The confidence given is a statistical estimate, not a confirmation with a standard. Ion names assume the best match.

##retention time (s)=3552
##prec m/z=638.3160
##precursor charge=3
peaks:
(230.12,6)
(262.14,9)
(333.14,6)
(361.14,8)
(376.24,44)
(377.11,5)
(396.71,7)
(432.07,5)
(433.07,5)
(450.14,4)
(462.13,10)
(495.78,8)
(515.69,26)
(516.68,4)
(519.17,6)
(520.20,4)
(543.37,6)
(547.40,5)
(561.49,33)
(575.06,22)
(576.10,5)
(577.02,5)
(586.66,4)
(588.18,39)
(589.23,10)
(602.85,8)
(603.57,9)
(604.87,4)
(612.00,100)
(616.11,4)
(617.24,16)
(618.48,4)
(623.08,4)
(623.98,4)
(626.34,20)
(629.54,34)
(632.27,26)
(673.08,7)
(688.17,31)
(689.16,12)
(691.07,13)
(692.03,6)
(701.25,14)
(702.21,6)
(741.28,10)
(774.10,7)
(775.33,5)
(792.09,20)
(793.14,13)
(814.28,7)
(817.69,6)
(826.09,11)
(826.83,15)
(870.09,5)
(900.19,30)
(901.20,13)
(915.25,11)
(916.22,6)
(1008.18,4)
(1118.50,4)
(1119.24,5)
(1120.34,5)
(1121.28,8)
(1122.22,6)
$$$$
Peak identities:
- 262.14: y2 +SR
- 432.07: y4 +GI
- 519.17: y5 +S
- 691.07: y7 +N[Deamidated]G
- 792.09: y8 +T
- 396.71: y8²⁺
- 1008.18: b7
- 1121.28: b8 +I
- 561.49: b8²⁺
- 612.00: b9²⁺ +T
- 741.28: b12²⁺ +N[Deamidated]GS
- 826.83: b14²⁺ +GI
- 673.08: y7-H2O
- 602.85: b9-H2O²⁺
- 632.27: precursor-H2O³⁺
- 692.03: y7 M+1
- 1122.22: b8 M+1
Interpretation: [TMT6plex]-EAISMSC[Carbamidomethyl]ITN[Deamidated]GSGISR - very likely, 90%
Elemental formula: C74[13C]4H134N21[15N]O29S2; Theoretical neutral mass: 1911.9233 Da; Error: +1.5 ppm; Bond coverage: 6 of 15

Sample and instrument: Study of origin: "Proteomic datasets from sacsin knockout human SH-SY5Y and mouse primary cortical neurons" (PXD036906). The biological material was derived from Mus musculus. The study asks how loss of sacsin, the protein mutated in the inherited cerebellar ataxia ARSACS, causes cellular deficits. Sacsin knockout and wild type human SH-SY5Y cells and mouse primary cortical neurons were profiled by proteome, phosphoproteome, kinome and surfaceome analyses. The single run here is a TMT-multiplexed primary neuron proteome search result that combines both genotypes. enzyme=trypsin. Which fragmentation method? CID. Fragment masses are of low resolution, good to about 0.5 m/z.